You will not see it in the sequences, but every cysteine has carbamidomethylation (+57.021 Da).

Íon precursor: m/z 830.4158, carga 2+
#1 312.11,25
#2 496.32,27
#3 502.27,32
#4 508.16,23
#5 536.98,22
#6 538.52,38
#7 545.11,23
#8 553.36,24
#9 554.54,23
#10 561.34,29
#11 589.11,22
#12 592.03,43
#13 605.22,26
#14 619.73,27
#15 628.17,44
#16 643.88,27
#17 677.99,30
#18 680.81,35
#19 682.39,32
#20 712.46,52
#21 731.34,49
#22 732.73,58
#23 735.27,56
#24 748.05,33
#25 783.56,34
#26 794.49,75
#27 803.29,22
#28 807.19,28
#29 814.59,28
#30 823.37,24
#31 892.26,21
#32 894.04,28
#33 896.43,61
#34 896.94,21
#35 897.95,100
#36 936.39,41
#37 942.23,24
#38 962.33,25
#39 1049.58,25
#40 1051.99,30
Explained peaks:
* 735.27 = y6
* 1049.58 = y9 +AKD
* 680.81 = y12 2+ +PDV
* 682.39 = b7
Rank 1: LADPDVAKDPSEFQK (fairly high)
Modifications: none | Mass error: +1.1 ppm | Intensity explained: 11% | Bond coverage: 4 of 14 | Taxon: Trichodesmium erythraeum | Neutral mass: 1658.817 Da | Residues whose order the peaks leave open: L1-D3, P4-V6, K8-D9, P10-K15

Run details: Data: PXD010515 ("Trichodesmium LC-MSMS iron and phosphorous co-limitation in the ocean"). The sample was obtained from Trichodesmium erythraeum IMS101. Experimental condition: strain: IMS101. Proteolytic enzyme: trypsin. Data were collected on Orbitrap Fusion. Fragment tolerance: 0.5 m/z.